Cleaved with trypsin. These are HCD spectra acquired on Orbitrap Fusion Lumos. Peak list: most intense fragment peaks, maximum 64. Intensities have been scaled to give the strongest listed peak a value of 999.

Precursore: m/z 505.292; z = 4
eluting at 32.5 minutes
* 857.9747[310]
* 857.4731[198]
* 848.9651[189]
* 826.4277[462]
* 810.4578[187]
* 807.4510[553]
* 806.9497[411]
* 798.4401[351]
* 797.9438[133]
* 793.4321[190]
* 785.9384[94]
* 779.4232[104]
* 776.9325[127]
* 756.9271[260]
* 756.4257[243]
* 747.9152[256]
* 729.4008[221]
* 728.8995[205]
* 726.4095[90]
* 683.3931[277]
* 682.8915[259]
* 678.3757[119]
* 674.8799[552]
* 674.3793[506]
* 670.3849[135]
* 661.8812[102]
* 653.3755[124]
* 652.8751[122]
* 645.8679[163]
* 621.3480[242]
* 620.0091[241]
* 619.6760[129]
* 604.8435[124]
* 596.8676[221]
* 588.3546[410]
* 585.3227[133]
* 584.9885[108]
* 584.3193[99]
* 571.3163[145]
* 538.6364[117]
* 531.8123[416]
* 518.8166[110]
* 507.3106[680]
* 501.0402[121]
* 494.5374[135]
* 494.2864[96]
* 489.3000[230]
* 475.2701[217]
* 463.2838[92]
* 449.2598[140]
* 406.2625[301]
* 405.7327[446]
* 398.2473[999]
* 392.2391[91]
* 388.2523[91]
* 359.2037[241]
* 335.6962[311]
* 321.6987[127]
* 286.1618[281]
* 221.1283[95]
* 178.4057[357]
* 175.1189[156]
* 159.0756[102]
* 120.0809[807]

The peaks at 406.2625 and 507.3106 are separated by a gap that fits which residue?
Observed 101.0481, residue mass 101.0477, matched to threonine (T).

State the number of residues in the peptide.
It contains 15 residues.

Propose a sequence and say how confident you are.
(tmtpro)-TTFGDLLRPPTRPSR
Confidence: 0.99
Runners-up: -

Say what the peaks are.
120.0809 immonium F | 175.1189 y1+ | 359.2037 y3+ | 398.2473 y10+++ | 405.7327 y7++ | 406.2625 b1+ | 475.2701 y8-NH3++ | 489.3000 b2-H2O+ | 501.0402 parent-NH3++++ | 507.3106 b2+ | 531.8123 y9-NH3++ | 588.3546 y10-NH3++ | 596.8676 y10++ | 645.8679 y11-NH3++ | 653.3755 b9++ | 674.3793 y12-NH3++ | 674.8799 y12-NH3++ isotope | 682.8915 y12++ | 683.3931 y12++ isotope | 747.9152 y13-NH3++ | 756.4257 y13++ | 756.9271 y13++ isotope | 793.4321 y7-NH3+ | 797.9438 y14-H2O++ | 798.4401 y14-NH3++ | 806.9497 y14++ | 807.4510 y14++ isotope | 810.4578 y7+ | 826.4277 b5+

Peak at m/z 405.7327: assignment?
That peak, m/z 405.7327, is y7++: the last 7 residues (PPTRPSR), charge 2+.